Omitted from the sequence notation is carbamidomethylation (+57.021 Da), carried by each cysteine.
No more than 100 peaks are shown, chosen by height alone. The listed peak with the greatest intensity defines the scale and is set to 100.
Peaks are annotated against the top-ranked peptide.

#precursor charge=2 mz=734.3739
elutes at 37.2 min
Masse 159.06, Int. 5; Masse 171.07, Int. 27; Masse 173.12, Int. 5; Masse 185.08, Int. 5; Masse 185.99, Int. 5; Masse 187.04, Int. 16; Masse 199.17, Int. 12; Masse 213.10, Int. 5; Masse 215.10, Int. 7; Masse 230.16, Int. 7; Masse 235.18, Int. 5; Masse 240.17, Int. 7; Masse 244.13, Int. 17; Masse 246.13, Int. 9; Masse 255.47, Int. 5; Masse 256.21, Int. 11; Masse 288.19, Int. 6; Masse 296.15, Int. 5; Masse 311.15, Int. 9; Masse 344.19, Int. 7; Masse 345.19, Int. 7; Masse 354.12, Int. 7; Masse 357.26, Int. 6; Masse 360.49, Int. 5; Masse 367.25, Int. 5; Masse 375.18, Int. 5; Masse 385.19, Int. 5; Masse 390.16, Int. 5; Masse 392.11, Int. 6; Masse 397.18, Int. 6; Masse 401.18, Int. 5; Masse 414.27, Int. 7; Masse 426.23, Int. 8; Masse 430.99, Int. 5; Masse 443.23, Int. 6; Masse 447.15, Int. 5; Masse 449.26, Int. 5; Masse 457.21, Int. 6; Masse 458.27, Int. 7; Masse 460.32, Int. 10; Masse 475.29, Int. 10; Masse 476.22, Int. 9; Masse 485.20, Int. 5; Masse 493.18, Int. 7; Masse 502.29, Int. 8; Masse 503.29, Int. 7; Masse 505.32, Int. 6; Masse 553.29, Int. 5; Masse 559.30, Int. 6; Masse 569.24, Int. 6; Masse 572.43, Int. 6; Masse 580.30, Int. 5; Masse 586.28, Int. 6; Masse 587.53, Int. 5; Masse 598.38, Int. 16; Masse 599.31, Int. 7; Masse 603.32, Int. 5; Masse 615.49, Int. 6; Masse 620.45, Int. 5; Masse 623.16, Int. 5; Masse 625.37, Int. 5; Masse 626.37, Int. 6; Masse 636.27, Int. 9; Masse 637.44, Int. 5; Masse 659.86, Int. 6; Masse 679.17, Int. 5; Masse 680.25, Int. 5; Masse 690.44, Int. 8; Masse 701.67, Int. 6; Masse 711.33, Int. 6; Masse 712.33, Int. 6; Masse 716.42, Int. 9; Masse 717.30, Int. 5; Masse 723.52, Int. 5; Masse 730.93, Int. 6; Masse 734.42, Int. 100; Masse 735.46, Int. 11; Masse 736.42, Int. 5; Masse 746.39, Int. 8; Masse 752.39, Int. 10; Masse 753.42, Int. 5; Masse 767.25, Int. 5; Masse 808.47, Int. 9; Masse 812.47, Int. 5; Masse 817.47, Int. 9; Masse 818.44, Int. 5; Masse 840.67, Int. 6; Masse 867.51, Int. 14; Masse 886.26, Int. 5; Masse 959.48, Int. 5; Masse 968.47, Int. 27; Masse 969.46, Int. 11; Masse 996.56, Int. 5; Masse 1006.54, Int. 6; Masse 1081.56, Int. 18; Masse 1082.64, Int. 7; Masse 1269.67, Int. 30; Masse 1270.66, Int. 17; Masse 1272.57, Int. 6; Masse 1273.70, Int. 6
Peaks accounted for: 246.13 -> y2 +VK | 375.18 -> y3 +E | 752.39 -> y6 +FET | 867.51 -> y7 +D | 968.47 -> y8 +T | 1081.56 -> y9 +L | 1269.67 -> y11 +GM | 199.17 -> b2 +VV | 256.21 -> b3 +G | 716.42 -> b7 | 357.26 -> y3-H2O | 458.27 -> y4-H2O | 171.07 -> a2 | 717.30 -> b7 isotope | 753.42 -> y6 isotope | 969.46 -> y8 isotope | 1082.64 -> y9 isotope | 1270.66 -> y11 isotope
Likeliest peptide: VVGMLTDFETEVK - 99%
Chemical formula: C65H106N14O22S; Precursor mass error: +0.4 ppm; Explained intensity: 27%; Backbone bonds with an ion: 8 of 12; Precursor neutral mass: 1466.733 Da; Stretches of unproven order: F8-T10, V12-K13

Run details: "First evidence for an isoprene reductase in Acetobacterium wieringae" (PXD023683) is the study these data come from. The sample: organism: enrichment culture (Acetobacterium wieringae and Comamonas sp.); material: cells; medium: H2/bicarbonate minimal medium; treatment: isoprene; time: 10 days. The peptides come from proteins digested with trypsin. Fragmentation by HCD; spectra measured on Orbitrap Fusion Lumos. MS2 resolution: low (0.5 m/z tolerance).